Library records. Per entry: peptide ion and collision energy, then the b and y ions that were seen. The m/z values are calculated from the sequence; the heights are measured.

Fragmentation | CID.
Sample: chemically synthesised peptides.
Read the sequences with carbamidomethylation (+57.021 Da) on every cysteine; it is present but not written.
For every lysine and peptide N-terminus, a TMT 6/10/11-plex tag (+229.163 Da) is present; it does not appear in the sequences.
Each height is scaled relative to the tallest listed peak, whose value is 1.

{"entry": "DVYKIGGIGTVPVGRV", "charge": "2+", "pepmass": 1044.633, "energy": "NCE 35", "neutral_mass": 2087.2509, "peak_list": [[345.1971, 0.06, "b1"], [430.2773, 0.02, "y4"], [444.2656, 0.06, "b2"], [527.3300, 0.17, "y5"], [607.3289, 0.02, "b3"], [626.3984, 0.04, "y6"], [652.9026, 0.03, "b8^2"], [681.4133, 0.03, "b9^2"], [727.4461, 0.06, "y7"], [731.9371, 0.02, "b10^2"], [741.4719, 0.05, "y13^2"], [781.4713, 0.08, "b11^2"], [784.4676, 0.14, "y8"], [823.0035, 0.12, "y14^2"], [829.9977, 0.11, "b12^2"], [872.5378, 1.00, "y15^2"], [879.5319, 0.05, "b13^2"], [897.5516, 0.05, "y9"], [954.5731, 0.08, "y10"], [964.5868, 0.31, "b4"], [986.0932, 0.40, "b15^2"], [1011.5945, 0.48, "y11"], [1077.6709, 0.15, "b5"], [1124.6786, 0.17, "y12"], [1134.6923, 0.02, "b6"], [1191.7137, 0.06, "b7"], [1304.7979, 0.12, "b8"], [1361.8193, 0.02, "b9"], [1462.8669, 0.08, "b10"], [1481.9365, 0.03, "y13"], [1561.9354, 0.12, "b11"], [1644.9999, 0.06, "y14"], [1744.0682, 0.03, "y15"], [1815.0780, 0.03, "b14"]]}

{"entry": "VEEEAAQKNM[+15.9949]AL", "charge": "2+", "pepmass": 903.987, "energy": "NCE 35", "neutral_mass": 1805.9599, "peak_list": [[329.2386, 0.14, "b1"], [458.2812, 0.32, "b2"], [587.3238, 0.36, "b3"], [672.3822, 0.59, "b8^2"], [716.3664, 0.59, "b4"], [729.4036, 1.00, "b9^2"], [787.4035, 0.45, "b5"], [802.9213, 0.68, "b10^2"], [821.4752, 0.23, "y5"], [838.4399, 0.82, "b11^2"], [949.5338, 0.23, "y6"], [986.4992, 0.41, "b7"], [1020.5709, 0.23, "y7"], [1091.6080, 0.32, "y8"], [1220.6506, 0.23, "y9"], [1343.7571, 0.18, "b8"], [1349.6932, 0.23, "y10"], [1457.8000, 0.05, "b9"], [1478.7358, 0.23, "y11"]]}

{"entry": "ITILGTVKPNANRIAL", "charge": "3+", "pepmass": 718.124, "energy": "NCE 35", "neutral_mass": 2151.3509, "peak_list": [[316.2231, 0.02, "y3"], [343.2543, 0.16, "b1"], [386.2272, 0.01, "y7^2"], [434.7536, 0.01, "y8^2"], [444.3019, 0.07, "b2"], [472.3242, 0.03, "y4"], [557.3860, 0.09, "b3"], [586.3671, 0.11, "y5"], [613.3826, 0.37, "y9^2"], [642.9364, 1.00, "b8^2"], [657.4042, 0.08, "y6"], [662.9167, 0.10, "y10^2"], [670.4701, 0.14, "b4"], [691.4628, 0.03, "b9^2"], [727.4915, 0.07, "b5"], [741.9514, 0.18, "y12^2"], [748.4843, 0.08, "b10^2"], [771.4471, 0.01, "y7"], [784.0028, 0.04, "b11^2"], [798.4933, 0.23, "y13^2"], [828.5392, 0.08, "b6"], [841.0243, 0.12, "b12^2"], [855.0354, 0.17, "y14^2"], [868.4999, 0.49, "y8"], [905.5592, 0.85, "y15^2"], [927.6076, 0.08, "b7"], [1225.7578, 0.04, "y9"], [1284.8655, 0.01, "b8"], [1324.8263, 0.02, "y10"], [1425.8739, 0.02, "y11"], [1482.8954, 0.02, "y12"]]}

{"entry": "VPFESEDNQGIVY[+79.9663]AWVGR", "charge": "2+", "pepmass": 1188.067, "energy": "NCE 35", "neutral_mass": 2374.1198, "peak_list": [[426.2914, 0.01, "b2"], [517.2881, 0.04, "y4"], [573.3598, 0.05, "b3"], [588.3253, 0.07, "y5"], [671.8188, 0.07, "y11^2"], [702.4024, 0.11, "b4"], [729.3323, 0.03, "y12^2"], [789.4344, 0.04, "b5"], [793.8536, 0.06, "y13^2"], [831.3549, 0.12, "y6"], [837.3696, 0.02, "y14^2"], [901.8909, 0.08, "y15^2"], [918.4770, 0.11, "b6"], [930.4233, 0.17, "y7"], [975.4251, 0.07, "y16^2"], [1023.9515, 0.10, "y17^2"], [1033.5039, 0.35, "b7"], [1043.5074, 0.08, "y8"], [1100.5288, 0.22, "y9"], [1147.5469, 1.00, "b8"], [1228.5874, 0.03, "y10"], [1275.6055, 0.10, "b9"], [1332.6270, 0.08, "b10"], [1342.6304, 0.34, "y11"], [1445.7109, 0.10, "b11"], [1457.6573, 0.09, "y12"], [1544.7794, 0.08, "b12"], [1586.7000, 0.03, "y13"], [1673.7319, 0.11, "y14"], [1787.8091, 0.06, "b13"], [1802.7745, 0.02, "y15"], [1858.8462, 0.03, "b14"], [1949.8429, 0.06, "y16"]]}